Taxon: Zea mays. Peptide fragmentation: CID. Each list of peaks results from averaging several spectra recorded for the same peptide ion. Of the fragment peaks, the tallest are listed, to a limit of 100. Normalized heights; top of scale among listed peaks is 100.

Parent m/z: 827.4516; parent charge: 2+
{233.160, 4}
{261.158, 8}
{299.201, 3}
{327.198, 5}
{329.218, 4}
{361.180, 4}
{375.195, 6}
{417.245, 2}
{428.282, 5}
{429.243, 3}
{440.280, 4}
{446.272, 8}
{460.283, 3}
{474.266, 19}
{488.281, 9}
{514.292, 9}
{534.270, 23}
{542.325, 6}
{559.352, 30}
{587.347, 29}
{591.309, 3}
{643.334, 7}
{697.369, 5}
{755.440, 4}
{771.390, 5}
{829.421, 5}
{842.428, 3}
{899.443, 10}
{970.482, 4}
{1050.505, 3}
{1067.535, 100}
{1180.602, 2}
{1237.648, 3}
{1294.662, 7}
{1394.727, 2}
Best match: LFVGGIPAGAQEPELR
Est. probability: 99%
What each peak is:
* 233.160 = a2
* 261.158 = b2
* 327.198 = internal-VGGI
* 361.180 = internal-FVGG
* 417.245 = b4
* 446.272 = a5
* 474.266 = b5
* 514.292 = y4
* 534.270 = y10^2
* 559.352 = a6
* 587.347 = b6
* 643.334 = y5
* 697.369 = y14^2
* 755.440 = b8
* 771.390 = y6
* 842.428 = y7
* 899.443 = y8
* 970.482 = y9
* 1050.505 = y10-NH3
* 1067.535 = y10
* 1180.602 = y11
* 1237.648 = b13
* 1294.662 = y13